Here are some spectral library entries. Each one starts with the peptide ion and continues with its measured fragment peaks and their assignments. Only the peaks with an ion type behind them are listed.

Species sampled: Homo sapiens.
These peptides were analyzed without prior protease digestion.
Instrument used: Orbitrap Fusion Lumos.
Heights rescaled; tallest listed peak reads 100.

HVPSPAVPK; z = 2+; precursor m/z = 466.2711
1. (110.071,12) "imm H"
2. (129.102,100) "y1-18"
3. (147.112,9) "y1"
4. (209.139,64) "a2"
5. (226.155,25) "y2-18"
6. (237.134,45) "b2"
7. (244.165,30) "y2"
8. (268.164,9) "int PAV"
9. (343.233,4) "y3"
10. (353.180,15) "int PSPA"
11. (452.249,42) "int PSPAV"
12. (511.322,8) "y5"
13. (589.307,6) "b6"
14. (688.377,10) "b7"
15. (695.407,85) "y7"
16. (794.472,5) "y8"
ID confidence: 0.99